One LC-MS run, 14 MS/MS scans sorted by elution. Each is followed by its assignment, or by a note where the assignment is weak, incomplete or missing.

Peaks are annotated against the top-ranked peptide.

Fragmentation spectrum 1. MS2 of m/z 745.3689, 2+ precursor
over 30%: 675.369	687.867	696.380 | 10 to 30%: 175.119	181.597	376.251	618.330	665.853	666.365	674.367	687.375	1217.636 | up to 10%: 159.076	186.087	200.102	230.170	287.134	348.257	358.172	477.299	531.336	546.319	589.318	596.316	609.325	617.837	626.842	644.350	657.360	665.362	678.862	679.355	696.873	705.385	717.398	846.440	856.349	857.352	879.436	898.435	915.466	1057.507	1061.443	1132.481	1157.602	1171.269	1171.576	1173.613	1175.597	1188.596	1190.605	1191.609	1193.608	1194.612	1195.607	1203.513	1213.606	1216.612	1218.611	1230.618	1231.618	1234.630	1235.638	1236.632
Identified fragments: 175.12 y1 +R, 531.34 y4 +SLR, 717.40 y6 +GE, 846.44 y7 +E, 376.25 b1 +(+304.21)-A, 477.30 b2 +T, 915.47 y8-H3PO4, 546.32 b3-H3PO4, 1217.64 b9-H3PO4, 609.33 b9-H3PO4^2+, 348.26 a1, 696.38 p-H3PO4^2+
Plausible peptides: {"(+304.21)-ATS(+79.97)EGESLRR": "high", "(+304.21)-ATSEGES(+79.97)LRR": "very low"}
The peaks do not settle the modification site.
Elemental formula: C51[13C]7H102N17[15N]2O24P; Calculated monoisotopic mass: 1488.7258 Da; Cleavages seen: 6 of 9; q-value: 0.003; From protein: Striated muscle-specific serine/threonine-protein kinase (Speg, Q62407); Position in protein: 2497-2506

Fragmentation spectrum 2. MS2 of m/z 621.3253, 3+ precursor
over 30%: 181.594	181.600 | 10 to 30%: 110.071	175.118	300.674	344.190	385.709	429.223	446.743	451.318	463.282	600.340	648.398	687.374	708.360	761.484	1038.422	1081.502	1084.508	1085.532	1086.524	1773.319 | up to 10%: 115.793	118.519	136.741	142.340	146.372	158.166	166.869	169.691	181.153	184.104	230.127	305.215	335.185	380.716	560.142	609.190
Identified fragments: 451.32 y1 +K(+304.21), 463.28 b2 +(+304.21)-AS, 600.34 b3 +H, 300.67 b3^2+, 687.37 b4 +S, 344.19 b4^2+, 648.40 y3-H3PO4, 761.48 y4-H3PO4, 335.19 b4-H2O^2+, 385.71 b5-H2O^2+, 429.22 b6-H2O^2+, 110.07 H immonium, 305.22 intact tag
Plausible peptides: {"(+304.21)-ASHSTSQLS(+79.97)QK(+304.21)": "moderate", "(+304.21)-ASHST(+79.97)SQLSQK(+304.21)": "very low", "(+304.21)-ASHSTS(+79.97)QLSQK(+304.21)": "very low"}
The peaks do not settle the modification site.
From protein: WD repeat-containing protein 37 (Wdr37, Q8CBE3); Position in protein: 111-121

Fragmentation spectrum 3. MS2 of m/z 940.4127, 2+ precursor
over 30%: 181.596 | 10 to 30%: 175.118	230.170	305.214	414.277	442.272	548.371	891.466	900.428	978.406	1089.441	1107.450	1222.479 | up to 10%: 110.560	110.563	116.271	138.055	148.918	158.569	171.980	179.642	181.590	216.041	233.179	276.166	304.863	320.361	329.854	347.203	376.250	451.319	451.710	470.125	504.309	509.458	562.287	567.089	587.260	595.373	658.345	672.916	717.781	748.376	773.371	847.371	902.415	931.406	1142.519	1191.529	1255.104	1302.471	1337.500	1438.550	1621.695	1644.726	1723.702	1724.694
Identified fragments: 175.12 y1 +R, 276.17 y2 +T, 347.20 y3 +A, 847.37 y7, 978.41 y8 +M, 1107.45 y9 +E, 1222.48 y10 +D, 1337.50 y11 +D, 1438.55 y12 +T, 442.27 b1 +(+304.21)-H, 658.35 b3 +TD, 773.37 b4 +D, 902.42 b5 +E, 1191.53 b8 +MTG, 717.78 b9^2+ +Y(+79.97), 1089.44 y9-H2O, 587.26 b8-H2O^2+, 414.28 a1, 931.41 p-H2O^2+, 216.04 Y(ph) immonium, 305.21 intact tag
Plausible peptides: {"(+304.21)-HTDDEMTGY(+79.97)VATR": "very high"}
Elemental formula: C69[13C]7H120N19[15N]2O30PS; Calculated monoisotopic mass: 1878.8144 Da; Cleavages seen: 11 of 12; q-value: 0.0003; From protein: Mitogen-activated protein kinase 14 (Mapk14, P47811); Position in protein: 174-186

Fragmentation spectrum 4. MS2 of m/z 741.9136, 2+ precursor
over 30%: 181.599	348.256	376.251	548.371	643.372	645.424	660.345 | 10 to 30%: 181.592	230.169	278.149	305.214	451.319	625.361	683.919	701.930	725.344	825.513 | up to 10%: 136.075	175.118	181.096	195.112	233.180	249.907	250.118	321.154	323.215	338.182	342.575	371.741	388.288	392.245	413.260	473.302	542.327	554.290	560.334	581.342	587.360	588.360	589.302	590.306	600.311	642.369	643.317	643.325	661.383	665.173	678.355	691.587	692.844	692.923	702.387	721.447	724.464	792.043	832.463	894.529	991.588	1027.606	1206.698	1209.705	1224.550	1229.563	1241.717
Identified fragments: 451.32 y1 +K(+304.21), 548.37 y2 +P, 645.42 y3 +P, 371.74 y4^2+ +P, 554.29 y7^2+ +PST(+79.97), 376.25 b1 +(+304.21)-A, 473.30 b2 +P, 560.33 b3 +S, 724.46 y4-H2O, 825.51 y5-H3PO4, 413.26 y5-H3PO4^2+, 542.33 b3-H2O, 643.37 b4-H3PO4, 348.26 a1, 692.92 p-H3PO4^2+, 195.11 int PP, 305.21 intact tag
Plausible peptides: {"(+304.21)-APST(+79.97)PPPK(+304.21)": "very high"}
Elemental formula: C52[13C]14H110N11[15N]4O20P; Calculated monoisotopic mass: 1481.8140 Da; Cleavages seen: 7 of 7; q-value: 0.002; From protein: Splicing factor, arginine/serine-rich 19 (Scaf1, Q5U4C3); Position in protein: 920-927

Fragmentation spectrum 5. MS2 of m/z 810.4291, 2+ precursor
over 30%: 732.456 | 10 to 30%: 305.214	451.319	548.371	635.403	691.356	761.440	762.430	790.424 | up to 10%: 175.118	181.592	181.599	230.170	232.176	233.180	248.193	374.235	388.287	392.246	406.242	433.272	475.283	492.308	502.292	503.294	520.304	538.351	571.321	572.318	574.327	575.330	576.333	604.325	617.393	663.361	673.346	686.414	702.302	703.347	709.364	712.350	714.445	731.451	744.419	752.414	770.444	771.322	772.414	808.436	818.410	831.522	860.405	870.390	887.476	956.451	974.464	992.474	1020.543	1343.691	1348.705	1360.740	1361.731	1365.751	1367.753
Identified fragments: 451.32 y1 +K(+304.21), 538.35 y2 +S, 635.40 y3 +P, 732.46 y4 +P, 831.52 y5 +V, 392.25 b1 +(+304.21)-S, 702.30 b3 +T(+79.97)E, 617.39 y3-H2O, 714.45 y4-H2O, 475.28 b2-H3PO4, 604.33 b3-H3PO4, 691.36 b4-H3PO4, 771.32 b4-H2O, 790.42 b5-H3PO4, 870.39 b5-H2O, 887.48 b6-H3PO4, 761.44 p-H3PO4^2+, 305.21 intact tag
Plausible peptides: {"(+304.21)-ST(+79.97)ESVPPSK(+304.21)": "moderate", "(+304.21)-S(+79.97)TESVPPSK(+304.21)": "very low"}
The peaks do not settle the modification site.
From protein: Transforming acidic coiled-coil-containing protein 2 (Tacc2, Q9JJG0); Position in protein: 265-273

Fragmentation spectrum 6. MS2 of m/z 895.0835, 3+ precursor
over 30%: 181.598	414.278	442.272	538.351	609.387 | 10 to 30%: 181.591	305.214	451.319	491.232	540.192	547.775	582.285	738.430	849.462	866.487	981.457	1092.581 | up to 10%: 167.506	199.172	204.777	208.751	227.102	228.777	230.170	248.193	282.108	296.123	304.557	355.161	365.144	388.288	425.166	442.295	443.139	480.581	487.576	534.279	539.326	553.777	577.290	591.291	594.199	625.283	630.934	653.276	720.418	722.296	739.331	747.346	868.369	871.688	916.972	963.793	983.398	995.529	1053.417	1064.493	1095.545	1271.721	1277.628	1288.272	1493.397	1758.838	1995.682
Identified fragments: 451.32 y1 +K(+304.21), 538.35 y2 +S, 609.39 y3 +A, 738.43 y4 +E, 866.49 y5 +Q, 995.53 y6 +E, 1092.58 y7 +P, 442.27 b1 +(+304.21)-H, 539.33 b2 +P, 981.46 b6, 491.23 b6^2+, 547.78 b7^2+ +L, 591.29 b8^2+ +S, 720.42 y4-H2O, 849.46 y5-NH3, 582.29 b8-H2O^2+, 747.35 b11-H3PO4^2+, 414.28 a1, 227.10 int PE, 355.16 int PEQ, 425.17 int PPDD, 443.14 int PDDD, 540.19 int PPDDD, 653.28 int PPDDDL, 305.21 intact tag
Plausible peptides: {"(+304.21)-HPPDDDLSQDS(+79.97)PEQEASK(+304.21)": "moderate", "(+304.21)-HPPDDDLS(+79.97)QDSPEQEASK(+304.21)": "very low"}
The peaks do not settle the modification site.
From protein: Forkhead box protein J2 (Foxj2, Q9ES18); Position in protein: 154-171

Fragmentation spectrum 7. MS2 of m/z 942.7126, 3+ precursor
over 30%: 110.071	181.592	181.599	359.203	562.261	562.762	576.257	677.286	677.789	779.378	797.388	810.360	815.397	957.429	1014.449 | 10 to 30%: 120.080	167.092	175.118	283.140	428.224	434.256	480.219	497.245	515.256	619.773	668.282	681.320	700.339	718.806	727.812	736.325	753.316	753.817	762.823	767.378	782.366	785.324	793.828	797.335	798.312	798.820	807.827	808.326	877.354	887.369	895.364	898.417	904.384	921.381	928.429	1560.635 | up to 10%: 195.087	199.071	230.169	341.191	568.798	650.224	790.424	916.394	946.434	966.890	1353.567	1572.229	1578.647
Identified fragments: 175.12 y1 +R, 359.20 y3 +PS, 798.31 y7, 895.36 y8 +P, 434.26 b1 +(+304.21)-E, 681.32 b3 +C(+57.02)S, 810.36 b4 +E, 957.43 b5 +F, 1014.45 b6 +G, 576.26 b7^2+ +H, 619.77 b8^2+ +S, 1353.57 b9 +D, 677.29 b9^2+, 727.81 b10^2+ +T, 807.83 b11^2+ +C(+57.02), 341.19 y3-H2O, 428.22 y4-H3PO4, 515.26 y5-H3PO4, 700.34 y7-H3PO4, 797.39 y8-H3PO4, 877.35 y8-H2O, 928.43 y9-H3PO4, 668.28 b9-H2O^2+, 718.81 b10-H2O^2+, 798.82 b11-H2O^2+, 782.37 a4, 167.09 int GH-CO, 195.09 int GH, 283.14 int PGQ, 110.07 H immonium, 120.08 F immonium, 677.79 b9^2+ iso1, 808.33 b11^2+ iso1
Plausible peptides: {"(+304.21)-EC(+57.02)SEFGHSDTC(+57.02)WMPGQSS(+79.97)PSR": "high"}
Elemental formula: C107[13C]7H170N31[15N]2O43PS3; Calculated monoisotopic mass: 2825.1206 Da; Cleavages seen: 14 of 20; From protein: Protocadherin 1 (Pcdh1, F7BJK1); Position in protein: 962-982

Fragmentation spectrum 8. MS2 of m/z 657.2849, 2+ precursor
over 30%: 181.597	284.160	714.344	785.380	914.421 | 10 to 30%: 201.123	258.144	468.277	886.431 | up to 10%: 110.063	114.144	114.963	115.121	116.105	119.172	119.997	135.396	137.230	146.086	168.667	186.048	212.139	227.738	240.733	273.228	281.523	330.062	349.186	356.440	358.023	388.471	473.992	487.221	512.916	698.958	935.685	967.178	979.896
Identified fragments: 468.28 b1 +(+304.21)-Y, 714.34 b3 +MD, 785.38 b4 +A, 914.42 b5 +E, 201.12 y2-H3PO4, 886.43 a5
Plausible peptides: {"(+304.21)-YMDAETS(+79.97)L": "high", "(+304.21)-YMDAET(+79.97)SL": "very low"}
The peaks do not settle the modification site.
Elemental formula: C47[13C]7H86N9[15N]2O22PS; Calculated monoisotopic mass: 1312.5583 Da; Cleavages seen: 4 of 7; From protein: Sodium bicarbonate cotransporter 3 (Slc4a7, Q8BTY2); Position in protein: 1027-1034

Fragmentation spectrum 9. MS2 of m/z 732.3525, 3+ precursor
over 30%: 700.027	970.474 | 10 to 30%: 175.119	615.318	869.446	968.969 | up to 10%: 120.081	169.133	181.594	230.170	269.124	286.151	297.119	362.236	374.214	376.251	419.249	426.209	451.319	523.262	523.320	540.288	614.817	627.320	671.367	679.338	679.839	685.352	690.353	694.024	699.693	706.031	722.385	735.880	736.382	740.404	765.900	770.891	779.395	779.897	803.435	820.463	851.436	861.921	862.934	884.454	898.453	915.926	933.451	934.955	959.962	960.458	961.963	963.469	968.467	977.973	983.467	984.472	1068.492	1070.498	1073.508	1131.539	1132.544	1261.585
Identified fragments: 175.12 y1 +R, 374.21 y3 +AQ, 376.25 b1 +(+304.21)-A, 523.32 b2 +F, 419.25 b5^2+ +TGR, 614.82 b8^2+ +EFD, 679.34 b9^2+ +E, 735.88 b10^2+ +L, 779.40 b11^2+ +S, 286.15 y2-NH3, 540.29 y5-H3PO4, 627.32 y6-H3PO4, 740.40 y7-H3PO4, 869.45 y8-H3PO4, 984.47 y9-H3PO4, 1131.54 y10-H3PO4, 820.46 b5-NH3, 699.69 p-H3PO4^3+, 120.08 F immonium, 615.32 b8^2+ iso1, 679.84 b9^2+ iso1, 1132.54 y10-H3PO4 iso1
Plausible peptides: {"(+304.21)-AFTGREFDELSPS(+79.97)AQR": "high", "(+304.21)-AFTGREFDELS(+79.97)PSAQR": "very low"}
The peaks do not settle the modification site.
Elemental formula: C86[13C]7H145N24[15N]2O33P; Calculated monoisotopic mass: 2194.0381 Da; Cleavages seen: 9 of 15; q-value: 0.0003; From protein: Sarcoplasmic/endoplasmic reticulum calcium ATPase 2 (Atp2a2, O55143); Position in protein: 651-666

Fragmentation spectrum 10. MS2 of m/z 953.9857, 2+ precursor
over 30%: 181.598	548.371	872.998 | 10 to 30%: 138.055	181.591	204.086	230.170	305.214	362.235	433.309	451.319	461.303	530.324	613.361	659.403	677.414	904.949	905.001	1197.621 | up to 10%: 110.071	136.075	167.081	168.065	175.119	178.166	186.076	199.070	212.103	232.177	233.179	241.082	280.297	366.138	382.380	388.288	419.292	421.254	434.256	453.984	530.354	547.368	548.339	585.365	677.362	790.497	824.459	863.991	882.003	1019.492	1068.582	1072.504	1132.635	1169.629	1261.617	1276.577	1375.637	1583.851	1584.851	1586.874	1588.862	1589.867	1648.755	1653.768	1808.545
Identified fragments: 451.32 y1 +K(+304.21), 548.37 y2 +P, 677.41 y3 +E, 790.50 y4 +L, 1132.64 y7 +PNM, 362.24 b1 +(+304.21)-G, 461.30 b2 +V, 659.40 y3-H2O, 530.32 b3-H3PO4, 677.36 b4-H3PO4, 1019.49 b7-H3PO4, 1261.62 b9-H3PO4, 433.31 a2, 905.00 p-H3PO4^2+, 305.21 intact tag
Plausible peptides: {"(+304.21)-GVS(+79.97)M(+15.99)PNMLEPK(+304.21)": "very high"}
Elemental formula: C67[13C]14H138N15[15N]4O26PS2; Calculated monoisotopic mass: 1905.9591 Da; Cleavages seen: 7 of 10; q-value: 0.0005; From protein: Actin-binding LIM protein 1 (Ablim1, Q8K4G5); Position in protein: 787-797

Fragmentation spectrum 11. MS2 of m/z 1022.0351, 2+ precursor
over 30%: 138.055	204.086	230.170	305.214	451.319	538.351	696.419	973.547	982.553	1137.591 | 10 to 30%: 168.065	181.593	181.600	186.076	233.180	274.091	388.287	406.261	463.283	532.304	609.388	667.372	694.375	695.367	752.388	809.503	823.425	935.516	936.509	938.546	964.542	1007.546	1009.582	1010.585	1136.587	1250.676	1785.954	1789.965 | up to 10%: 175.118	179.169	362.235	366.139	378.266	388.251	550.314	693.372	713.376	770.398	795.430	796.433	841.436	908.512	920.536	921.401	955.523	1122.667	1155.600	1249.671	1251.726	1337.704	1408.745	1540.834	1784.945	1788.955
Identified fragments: 451.32 y1 +K(+304.21), 538.35 y2 +S, 609.39 y3 +A, 696.42 y4 +S, 809.50 y5 +I, 938.55 y6 +E, 1009.58 y7 +A, 1122.67 y8 +L, 406.26 b1 +(+304.21)-T, 463.28 b2 +G, 921.40 b6, 920.54 y6-H2O, 532.30 b3-H3PO4, 695.37 b4-H3PO4, 752.39 b5-H3PO4, 823.43 b6-H3PO4, 936.51 b7-H3PO4, 1007.55 b8-H3PO4, 1136.59 b9-H3PO4, 1249.67 b10-H3PO4, 378.27 a1, 305.21 intact tag, 1137.59 b9-H3PO4 iso1
Plausible peptides: {"(+304.21)-TGS(+79.97)YGALAEISASK(+304.21)": "very high"}
Elemental formula: C74[13C]14H146N17[15N]4O31P; Calculated monoisotopic mass: 2042.0582 Da; Cleavages seen: 10 of 13; From protein: Protein phosphatase 1 regulatory subunit 12A (Ppp1r12a, Q9DBR7); Position in protein: 443-456

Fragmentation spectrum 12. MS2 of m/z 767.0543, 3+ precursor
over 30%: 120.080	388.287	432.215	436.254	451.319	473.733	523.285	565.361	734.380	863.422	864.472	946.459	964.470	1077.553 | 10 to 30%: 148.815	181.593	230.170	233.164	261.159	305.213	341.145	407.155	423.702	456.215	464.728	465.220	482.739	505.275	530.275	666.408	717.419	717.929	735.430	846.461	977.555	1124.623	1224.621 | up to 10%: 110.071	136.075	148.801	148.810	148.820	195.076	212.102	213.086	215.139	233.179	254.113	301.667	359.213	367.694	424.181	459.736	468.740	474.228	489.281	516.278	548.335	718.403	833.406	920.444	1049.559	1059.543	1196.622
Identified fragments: 451.32 y1 +K(+304.21), 565.36 y2 +N, 666.41 y3 +T, 833.41 y4 +S(+79.97), 436.25 b1 +(+304.21)-M, 523.29 b2 +S, 734.38 b4 +PN, 863.42 b5 +E, 964.47 b6 +T, 1077.55 b7 +L, 1224.62 b8 +F, 548.34 y2-NH3, 735.43 y4-H3PO4, 864.47 y5-H3PO4, 977.56 y6-H3PO4, 489.28 y6-H3PO4^2+, 1124.62 y7-H3PO4, 505.28 b2-H2O, 946.46 b6-H2O, 1059.54 b7-H2O, 1049.56 a7, 1196.62 a8, 212.10 int PN, 215.14 int TL, 233.16 int LF-CO, 261.16 int LF, 341.15 int PNE, 120.08 F immonium, 305.21 intact tag
Plausible peptides: {"(+304.21)-MSPNETLFLES(+79.97)TNK(+304.21)": "very high"}
Elemental formula: C85[13C]14H162N19[15N]4O34PS; Calculated monoisotopic mass: 2298.1464 Da; Cleavages seen: 11 of 13; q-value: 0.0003; From protein: Ras-related GTP-binding protein C (Rragc, Q99K70); Position in protein: 84-97

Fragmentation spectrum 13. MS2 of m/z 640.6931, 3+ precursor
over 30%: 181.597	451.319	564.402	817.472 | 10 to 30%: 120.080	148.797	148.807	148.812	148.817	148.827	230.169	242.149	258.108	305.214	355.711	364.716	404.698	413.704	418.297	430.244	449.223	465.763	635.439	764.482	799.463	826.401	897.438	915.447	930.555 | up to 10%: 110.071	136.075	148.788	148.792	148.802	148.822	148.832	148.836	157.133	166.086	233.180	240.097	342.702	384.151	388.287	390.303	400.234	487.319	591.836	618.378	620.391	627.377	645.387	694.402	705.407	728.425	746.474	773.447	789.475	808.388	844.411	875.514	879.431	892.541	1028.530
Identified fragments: 451.32 y1 +K(+304.21), 564.40 y2 +L, 635.44 y3 +A, 764.48 y4 +E, 892.54 y5 +Q, 418.30 b1 +(+304.21)-I, 844.41 b5, 915.45 b6 +A, 1028.53 b7 +L, 746.47 y4-H2O, 875.51 y5-NH3, 487.32 b2-H3PO4, 645.39 b4-H3PO4, 826.40 b5-H2O, 817.47 b6-H3PO4, 897.44 b6-H2O, 930.56 b7-H3PO4, 390.30 a1, 240.10 int QE-H2O, 242.15 int LQ, 258.11 int QE, 305.21 intact tag
Plausible peptides: {"(+304.21)-IS(+79.97)GTTALQEALK(+304.21)": "moderate", "(+304.21)-ISGT(+79.97)TALQEALK(+304.21)": "very low"}
The peaks do not settle the modification site.

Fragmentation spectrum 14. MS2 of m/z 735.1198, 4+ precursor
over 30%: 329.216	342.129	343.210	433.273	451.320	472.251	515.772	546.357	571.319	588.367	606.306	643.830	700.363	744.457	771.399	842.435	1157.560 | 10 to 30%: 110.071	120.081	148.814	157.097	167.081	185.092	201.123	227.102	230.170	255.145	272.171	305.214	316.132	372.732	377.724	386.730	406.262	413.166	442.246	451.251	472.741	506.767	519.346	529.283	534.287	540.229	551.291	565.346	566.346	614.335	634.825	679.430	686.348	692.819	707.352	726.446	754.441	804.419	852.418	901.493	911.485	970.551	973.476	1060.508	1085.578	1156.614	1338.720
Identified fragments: 272.17 y2 +PR, 343.21 y3 +A, 472.25 y4 +E, 571.32 y5 +V, 700.36 y6 +E, 771.40 y7 +A, 842.44 y8 +A, 973.48 y9 +M, 1060.51 y10 +S, 1157.56 y11 +P, 406.26 b1 +(+304.21)-T, 519.35 b2 +L, 686.35 b3 +S(+79.97), 255.15 y2-NH3, 588.37 b3-H3PO4, 852.42 b5-H2O, 901.49 b6-H3PO4, 316.13 int PSM, 305.21 intact tag
Plausible peptides: {"(+304.21)-TLS(+79.97)PSEEAQGLLGLPSMAAEVEAPR": "very high"}
Elemental formula: C117[13C]7H207N30[15N]2O45PS; Calculated monoisotopic mass: 2936.4527 Da; Cleavages seen: 13 of 24; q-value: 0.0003; From protein: 3',5'-cyclic-AMP phosphodiesterase 4A (Pde4a, O89084); Position in protein: 784-808

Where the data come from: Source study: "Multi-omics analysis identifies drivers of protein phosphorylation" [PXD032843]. Sample organism: Mus musculus. The study asks which genetic factors drive protein phosphorylation across genetically diverse mice. Heart, kidney and liver from one male and one female mouse of each of 58 Collaborative Cross strains were profiled for proteins, phosphopeptides and transcripts. Phosphorylation QTL were mapped and mediation analysis identified kinases and other regulators. Each run is a TMT multiplex of many mice. The sample: strain: Collaborative Cross strains (mixed in multiplex); material: heart; treatment: fasted 6 hours; extract: Fe-NTA phosphopeptide enrichment; multiplexed samples: male and female mice of 58 Collaborative Cross strains plus pooled reference. Enzymatic digestion was performed using trypsin. MS2 fragmentation method: HCD.